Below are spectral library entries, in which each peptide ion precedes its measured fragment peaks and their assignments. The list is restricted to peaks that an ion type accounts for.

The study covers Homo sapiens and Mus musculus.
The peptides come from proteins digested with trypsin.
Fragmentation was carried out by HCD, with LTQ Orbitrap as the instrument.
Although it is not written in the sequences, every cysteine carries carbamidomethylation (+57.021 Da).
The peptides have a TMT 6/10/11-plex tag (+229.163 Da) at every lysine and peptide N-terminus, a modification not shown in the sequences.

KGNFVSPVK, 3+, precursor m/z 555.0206
120.081|10(immonium F) 230.170|100(tag ion) 286.701|6(y3^2)
376.276|86(y1) 379.749|31(b3^2) 453.283|34(b4^2)
475.343|14(y2) 502.817|17(b5^2) 537.328|8(b6-H2O^2)
546.333|16(b6^2) 572.396|39(y3) 659.428|39(y4)
758.492|18(b3) 877.563|9(a4) 905.558|13(b4)
1004.627|7(b5) 1091.656|6(b6)
Chance of being right: 99%

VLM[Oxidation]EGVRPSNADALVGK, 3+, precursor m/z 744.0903
230.170|100(tag ion) 301.243|53(a1) 329.238|36(b1)
376.275|21(y1) 414.327|10(a2) 433.297|45(y2)
442.322|14(b2) 485.198|8(internal PSNAD) 525.359|9(b3-CH4SO)
532.365|27(y3) 645.449|12(y4) 654.401|9(b4-CH4SO)
711.423|14(b5-CH4SO) 716.486|34(y5) 722.759|59(precursor-CH4SO^3)
756.937|14(y13^2) 757.895|6(b12^2) 810.492|8(b6-CH4SO)
812.456|4(y14-H2O^2) 821.458|5(y14^2) 831.513|8(y6)
902.550|5(y7) 1013.565|6(b7-NH3) 1016.594|4(y8)
1200.677|15(y10) 1450.783|10(b12-CH4SO)
Chance of being right: 99%

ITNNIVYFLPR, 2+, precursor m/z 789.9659
120.081|37(immonium F) 136.076|12(immonium Y) 158.092|7(y1-NH3)
175.119|21(y1) 230.170|100(tag ion) 255.145|35(y2-NH3)
272.172|21(y2) 315.260|20(a1) 343.255|26(b1)
672.388|17(b4) 785.472|14(b5) 884.542|12(b6)
Chance of being right: 99%

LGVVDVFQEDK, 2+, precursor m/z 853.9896
120.080|7(immonium F) 230.169|100(tag ion) 315.259|18(a1)
343.254|25(b1) 371.192|3(internal GVVD) 376.275|39(y1)
400.275|24(b2) 471.349|16(a3) 491.302|7(y2)
499.344|21(b3) 598.411|6(b4) 620.345|6(y3)
713.438|36(b5) 748.402|4(y4) 812.507|7(b6)
895.470|6(y5) 994.538|5(y6)
Chance of being right: 99%

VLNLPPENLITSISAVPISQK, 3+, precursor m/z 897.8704
169.133|3(internal VP-CO) 173.128|2(internal SI-CO) 183.149|8(internal LP-CO)
195.112|2(internal PP) 197.128|4(internal VP) 200.139|2(internal LN-CO)
201.123|2(internal SI) 211.143|3(internal LP) 215.138|3(internal IT)
228.134|2(internal LN) 230.169|16(tag ion) 301.243|3(a1)
324.154|9(internal PPE) 329.238|6(b1) 341.145|5(internal PEN)
376.275|14(y1) 401.255|2(y5^2) 426.234|2(internal PISQ)
438.197|26(internal PPEN) 442.322|6(b2) 454.229|2(internal PENL)
504.333|7(y2) 551.281|16(internal PPENL) 556.364|36(b3)
573.354|2(y3-H2O) 591.365|28(y3) 641.453|12(a4)
664.364|4(internal PPENLI) 669.448|100(b4) 704.449|5(y4)
766.500|7(b5) 783.488|2(y5-H2O) 801.501|75(y5)
900.569|9(y6) 971.605|5(y7) 992.595|9(b7)
1058.637|9(y8) 1078.642|2(a8) 1106.637|19(b8)
1219.720|11(b9) 1332.803|3(b10)
Chance of being right: 99%

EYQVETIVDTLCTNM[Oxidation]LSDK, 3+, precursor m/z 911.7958
133.043|6(immonium C(cam)) 136.075|9(immonium Y) 187.144|11(internal TI-CO)
197.128|5(internal TI-H2O) 215.102|5(internal VD) 215.139|8(internal TI)
216.097|5(internal TN) 217.082|8(internal DT) 230.170|100(tag ion)
262.085|10(internal CT) 331.218|8(a1) 359.213|22(b1)
376.276|89(y1) 491.302|24(y2) 522.276|23(b2)
578.334|59(y3) 622.339|10(a3) 650.334|84(b3)
691.418|27(y4) 721.407|10(a4) 749.402|58(b4)
774.454|12(y5-CH4SO) 850.449|6(a5) 878.445|66(b5)
888.497|16(y6-CH4SO) 935.467|10(y6-NH3) 951.495|8(a6)
961.482|62(b6-H2O) 979.492|68(b6) 989.544|15(y7-CH4SO)
1064.581|6(a7) 1074.565|16(b7-H2O) 1092.575|23(b7)
1149.576|16(y8-CH4SO) 1191.644|9(b8) 1306.671|11(b9)
Chance of being right: 99%